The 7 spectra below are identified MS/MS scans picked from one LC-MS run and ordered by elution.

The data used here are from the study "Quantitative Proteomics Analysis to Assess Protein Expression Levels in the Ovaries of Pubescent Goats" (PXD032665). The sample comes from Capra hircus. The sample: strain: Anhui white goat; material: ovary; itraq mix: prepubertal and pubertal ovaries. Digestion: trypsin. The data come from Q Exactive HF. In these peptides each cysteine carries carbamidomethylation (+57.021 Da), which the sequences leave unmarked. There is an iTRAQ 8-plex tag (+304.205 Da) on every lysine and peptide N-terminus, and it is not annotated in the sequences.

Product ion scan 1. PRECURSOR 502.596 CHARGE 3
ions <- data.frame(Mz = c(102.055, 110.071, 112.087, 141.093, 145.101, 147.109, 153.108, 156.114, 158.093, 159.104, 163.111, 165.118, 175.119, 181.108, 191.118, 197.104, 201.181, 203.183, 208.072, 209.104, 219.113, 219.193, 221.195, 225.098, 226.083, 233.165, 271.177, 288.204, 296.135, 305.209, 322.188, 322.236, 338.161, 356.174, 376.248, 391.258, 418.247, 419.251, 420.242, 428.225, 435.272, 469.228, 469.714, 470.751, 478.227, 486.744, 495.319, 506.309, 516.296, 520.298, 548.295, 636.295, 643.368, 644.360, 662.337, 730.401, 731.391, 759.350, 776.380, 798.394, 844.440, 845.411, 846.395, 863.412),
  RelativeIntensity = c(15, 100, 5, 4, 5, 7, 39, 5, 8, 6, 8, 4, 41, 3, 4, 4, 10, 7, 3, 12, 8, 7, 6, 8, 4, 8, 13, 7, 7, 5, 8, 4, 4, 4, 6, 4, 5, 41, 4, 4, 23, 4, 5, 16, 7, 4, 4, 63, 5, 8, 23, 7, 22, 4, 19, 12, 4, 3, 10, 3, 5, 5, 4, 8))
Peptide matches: {"NENNSHAFIR": "99%"}
Explained intensity: 70%
Labelled peaks: 175.12 is y1 +R; 288.20 is y2 +I; 435.27 is y3 +F; 506.31 is y4 +A; 643.37 is y5 +H; 322.19 is y5^2; 730.40 is y6 +S; 844.44 is y7 +N; 419.25 is b1 +N; 548.30 is b2 +E; 662.34 is b3 +N; 776.38 is b4 +N; 863.41 is b5 +S; 158.09 is y1-NH3; 271.18 is y2-NH3; 418.25 is y3-NH3; 759.35 is b4-NH3; 845.41 is b5-H2O; 846.40 is b5-NH3; 391.26 is a1; 520.30 is a2; 181.11 is int HA-CO; 191.12 is int AF-CO; 197.10 is int SH-CO; 209.10 is int HA; 219.11 is int AF; 225.10 is int SH; 296.14 is int SHA; 356.17 is int HAF; 102.06 is imm(E); 110.07 is imm(H); 112.09 is imm(R-NH3)

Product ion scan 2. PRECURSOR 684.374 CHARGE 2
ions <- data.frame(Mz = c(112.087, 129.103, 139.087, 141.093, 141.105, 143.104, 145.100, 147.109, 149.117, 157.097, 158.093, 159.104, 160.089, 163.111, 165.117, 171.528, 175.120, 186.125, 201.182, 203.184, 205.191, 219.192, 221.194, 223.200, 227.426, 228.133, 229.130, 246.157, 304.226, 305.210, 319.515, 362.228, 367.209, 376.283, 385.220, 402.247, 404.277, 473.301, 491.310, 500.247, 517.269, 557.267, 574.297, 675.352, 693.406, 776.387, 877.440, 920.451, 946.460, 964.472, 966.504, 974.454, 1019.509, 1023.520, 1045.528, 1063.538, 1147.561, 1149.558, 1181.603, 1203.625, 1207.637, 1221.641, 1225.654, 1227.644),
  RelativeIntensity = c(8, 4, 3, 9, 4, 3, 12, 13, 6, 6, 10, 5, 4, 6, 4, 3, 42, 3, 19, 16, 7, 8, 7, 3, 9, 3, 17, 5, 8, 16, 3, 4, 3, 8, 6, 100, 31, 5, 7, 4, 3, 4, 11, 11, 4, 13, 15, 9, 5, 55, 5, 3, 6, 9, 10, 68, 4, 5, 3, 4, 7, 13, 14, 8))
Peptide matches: {"VSTTTGDGVAR": "99%"}
Explained intensity: 54%
Labelled peaks: 175.12 is y1 +R; 246.16 is y2 +A; 402.25 is y4 +GV; 517.27 is y5 +D; 574.30 is y6 +G; 675.35 is y7 +T; 776.39 is y8 +T; 877.44 is y9 +T; 964.47 is y10 +S; 404.28 is b1 +V; 491.31 is b2 +S; 693.41 is b4 +TT; 966.50 is b7 +TGD; 1023.52 is b8 +G; 158.09 is y1-NH3; 229.13 is y2-NH3; 385.22 is y4-NH3; 500.25 is y5-NH3; 557.27 is y6-NH3; 946.46 is y10-H2O; 473.30 is b2-H2O; 376.28 is a1; 129.10 is int GV-CO; 157.10 is int GV; 228.13 is int GVA; 112.09 is imm(R-NH3)

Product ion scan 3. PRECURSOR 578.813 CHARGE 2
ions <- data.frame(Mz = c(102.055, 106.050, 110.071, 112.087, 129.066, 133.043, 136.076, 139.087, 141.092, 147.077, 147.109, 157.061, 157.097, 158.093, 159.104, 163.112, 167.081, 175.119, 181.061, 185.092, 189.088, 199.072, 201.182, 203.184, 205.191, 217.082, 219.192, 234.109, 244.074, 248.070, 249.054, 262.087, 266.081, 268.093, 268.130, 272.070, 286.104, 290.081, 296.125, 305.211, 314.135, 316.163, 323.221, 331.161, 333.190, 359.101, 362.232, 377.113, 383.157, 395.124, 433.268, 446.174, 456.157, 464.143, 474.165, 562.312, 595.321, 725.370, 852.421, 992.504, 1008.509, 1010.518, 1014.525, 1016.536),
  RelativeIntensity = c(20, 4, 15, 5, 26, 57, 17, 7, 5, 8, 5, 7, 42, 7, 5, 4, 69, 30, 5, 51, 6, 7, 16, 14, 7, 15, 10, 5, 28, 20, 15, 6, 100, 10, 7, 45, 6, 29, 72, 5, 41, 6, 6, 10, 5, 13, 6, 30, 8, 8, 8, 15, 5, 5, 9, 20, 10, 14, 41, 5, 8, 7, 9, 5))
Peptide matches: {"GAEYVSAR": "90%"}
Explained intensity: 14%
Labelled peaks: 175.12 is y1 +R; 333.19 is y3 +SA; 595.32 is y5 +YV; 362.23 is b1 +G; 433.27 is b2 +A; 562.31 is b3 +E; 725.37 is b4 +Y; 158.09 is y1-NH3; 316.16 is y3-NH3; 102.06 is imm(E); 112.09 is imm(R-NH3); 136.08 is imm(Y); 305.21 is whole tag

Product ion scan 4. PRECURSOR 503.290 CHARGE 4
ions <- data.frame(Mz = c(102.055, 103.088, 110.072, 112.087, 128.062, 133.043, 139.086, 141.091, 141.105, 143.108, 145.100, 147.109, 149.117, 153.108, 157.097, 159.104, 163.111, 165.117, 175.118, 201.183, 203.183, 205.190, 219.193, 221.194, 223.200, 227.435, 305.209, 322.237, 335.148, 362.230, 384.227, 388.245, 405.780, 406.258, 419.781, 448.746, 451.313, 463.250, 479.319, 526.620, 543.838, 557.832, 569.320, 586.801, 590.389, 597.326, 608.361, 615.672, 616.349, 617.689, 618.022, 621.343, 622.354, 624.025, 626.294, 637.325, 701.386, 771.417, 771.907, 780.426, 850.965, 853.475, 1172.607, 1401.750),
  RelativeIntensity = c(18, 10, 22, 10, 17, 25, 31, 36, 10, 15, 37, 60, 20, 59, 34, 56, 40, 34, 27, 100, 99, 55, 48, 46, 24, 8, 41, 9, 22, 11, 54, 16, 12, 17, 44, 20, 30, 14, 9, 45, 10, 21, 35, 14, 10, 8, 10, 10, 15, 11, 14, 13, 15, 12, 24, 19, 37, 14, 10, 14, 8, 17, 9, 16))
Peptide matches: {"TKFEECRK": "99%"}
Explained intensity: 22%
Labelled peaks: 451.31 is y1 +K; 384.23 is y3^2 +CR; 448.75 is y4^2 +E; 1172.61 is y6 +FE; 586.80 is y6^2; 406.26 is b1 +T; 419.78 is b2^2 +K; 557.83 is b4^2 +FE; 622.35 is b5^2 +E; 780.43 is b7^2 +CR; 590.39 is y2-NH3; 771.42 is b7-H2O^2; 771.91 is b7-NH3^2; 102.06 is imm(E); 112.09 is imm(R-NH3); 133.04 is imm(C(cam)); 305.21 is whole tag

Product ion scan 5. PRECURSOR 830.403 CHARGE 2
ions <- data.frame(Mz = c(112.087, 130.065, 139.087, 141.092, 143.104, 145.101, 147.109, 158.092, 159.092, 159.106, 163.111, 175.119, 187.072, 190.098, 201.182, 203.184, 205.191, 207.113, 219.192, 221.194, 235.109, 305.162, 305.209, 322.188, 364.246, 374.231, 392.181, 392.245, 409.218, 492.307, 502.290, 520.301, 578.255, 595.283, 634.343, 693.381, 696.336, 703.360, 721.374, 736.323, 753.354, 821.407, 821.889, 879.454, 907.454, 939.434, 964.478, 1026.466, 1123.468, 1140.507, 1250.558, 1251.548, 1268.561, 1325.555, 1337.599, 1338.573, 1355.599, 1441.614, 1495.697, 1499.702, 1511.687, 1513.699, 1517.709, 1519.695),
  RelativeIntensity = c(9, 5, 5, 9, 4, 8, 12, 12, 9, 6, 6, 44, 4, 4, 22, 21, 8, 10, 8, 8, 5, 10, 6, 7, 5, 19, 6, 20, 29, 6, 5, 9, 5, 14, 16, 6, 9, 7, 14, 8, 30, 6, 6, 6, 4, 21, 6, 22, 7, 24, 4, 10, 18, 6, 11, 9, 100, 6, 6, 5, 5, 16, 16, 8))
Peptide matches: {"SQNSWGTGESFR": "99%"}
Explained intensity: 55%
Labelled peaks: 175.12 is y1 +R; 322.19 is y2 +F; 409.22 is y3 +S; 595.28 is y5 +GE; 696.34 is y6 +T; 753.35 is y7 +G; 939.43 is y8 +W; 1026.47 is y9 +S; 1140.51 is y10 +N; 1268.56 is y11 +Q; 392.25 is b1 +S; 520.30 is b2 +Q; 634.34 is b3 +N; 721.37 is b4 +S; 907.45 is b5 +W; 964.48 is b6 +G; 158.09 is y1-NH3; 305.16 is y2-NH3; 578.26 is y5-NH3; 736.32 is y7-NH3; 1123.47 is y10-NH3; 1250.56 is y11-H2O; 1251.55 is y11-NH3; 502.29 is b2-H2O; 703.36 is b4-H2O; 364.25 is a1; 492.31 is a2; 693.38 is a4; 821.41 is precursor-H2O^2; 821.89 is precursor-NH3^2; 187.07 is int GE; 207.11 is int SF-CO; 235.11 is int SF; 112.09 is imm(R-NH3); 159.09 is imm(W)

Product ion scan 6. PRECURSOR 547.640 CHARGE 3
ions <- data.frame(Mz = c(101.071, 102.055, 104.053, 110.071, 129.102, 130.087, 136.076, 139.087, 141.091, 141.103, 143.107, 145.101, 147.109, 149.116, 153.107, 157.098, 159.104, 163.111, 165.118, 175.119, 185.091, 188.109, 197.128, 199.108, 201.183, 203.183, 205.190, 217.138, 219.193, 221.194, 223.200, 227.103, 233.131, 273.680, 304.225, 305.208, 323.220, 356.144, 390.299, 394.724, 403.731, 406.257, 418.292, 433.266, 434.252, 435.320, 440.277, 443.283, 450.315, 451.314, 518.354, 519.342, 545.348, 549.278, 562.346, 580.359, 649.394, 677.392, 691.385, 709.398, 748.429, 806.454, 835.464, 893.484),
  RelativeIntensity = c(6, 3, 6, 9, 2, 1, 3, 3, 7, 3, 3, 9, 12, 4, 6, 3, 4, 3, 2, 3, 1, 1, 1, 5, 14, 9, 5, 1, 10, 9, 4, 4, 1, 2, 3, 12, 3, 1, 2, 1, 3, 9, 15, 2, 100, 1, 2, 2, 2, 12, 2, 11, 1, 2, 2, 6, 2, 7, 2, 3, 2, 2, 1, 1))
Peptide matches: {"LQMASPEEK": "99%"}
Explained intensity: 21%
Labelled peaks: 451.31 is y1 +K; 580.36 is y2 +E; 709.40 is y3 +E; 806.45 is y4 +P; 403.73 is y4^2; 893.48 is y5 +S; 418.29 is b1 +L; 677.39 is b3 +QM; 748.43 is b4 +A; 835.46 is b5 +S; 562.35 is y2-H2O; 691.39 is y3-H2O; 394.72 is y4-H2O^2; 390.30 is a1; 518.35 is a2; 649.39 is a3; 101.07 is imm(Q); 102.06 is imm(E); 104.05 is imm(M)

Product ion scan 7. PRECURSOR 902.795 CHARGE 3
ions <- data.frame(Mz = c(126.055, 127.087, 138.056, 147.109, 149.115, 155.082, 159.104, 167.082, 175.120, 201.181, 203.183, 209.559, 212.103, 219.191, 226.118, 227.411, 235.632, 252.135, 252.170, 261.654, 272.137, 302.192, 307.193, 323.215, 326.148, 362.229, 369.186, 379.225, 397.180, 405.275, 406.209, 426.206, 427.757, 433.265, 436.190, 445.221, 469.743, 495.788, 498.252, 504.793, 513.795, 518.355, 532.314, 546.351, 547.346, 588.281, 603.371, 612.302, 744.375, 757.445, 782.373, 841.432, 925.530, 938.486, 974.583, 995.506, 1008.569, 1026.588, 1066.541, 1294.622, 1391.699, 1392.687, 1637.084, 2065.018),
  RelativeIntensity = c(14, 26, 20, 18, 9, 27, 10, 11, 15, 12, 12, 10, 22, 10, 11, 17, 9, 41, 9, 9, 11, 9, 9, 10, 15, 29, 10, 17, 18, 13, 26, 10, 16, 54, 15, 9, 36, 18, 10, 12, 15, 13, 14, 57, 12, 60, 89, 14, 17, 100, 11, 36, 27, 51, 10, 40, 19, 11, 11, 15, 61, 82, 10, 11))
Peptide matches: {"GALGPGPATM(ox)AAPGGGGAGPPGVGGGGAGGR": "99%"}
Explained intensity: 65%
Labelled peaks: 175.12 is y1 +R; 588.28 is y8; 744.38 is y10 +GV; 841.43 is y11 +P; 938.49 is y12 +P; 469.74 is y12^2; 995.51 is y13 +G; 498.25 is y13^2; 1066.54 is y14 +A; 1294.62 is y18; 1391.70 is y19 +P; 362.23 is b1 +G; 433.27 is b2 +A; 546.35 is b3 +L; 603.37 is b4 +G; 757.45 is b6 +PG; 925.53 is b8 +PA; 1026.59 is b9 +T; 272.14 is y3-NH3; 1008.57 is b9-H2O; 405.28 is a2; 518.36 is a3; 127.09 is int GP-CO; 155.08 is int GP; 212.10 is int GPG; 226.12 is int GPA; 252.14 is int PGP; 326.15 is int PGGGG; 397.18 is int PGGGGA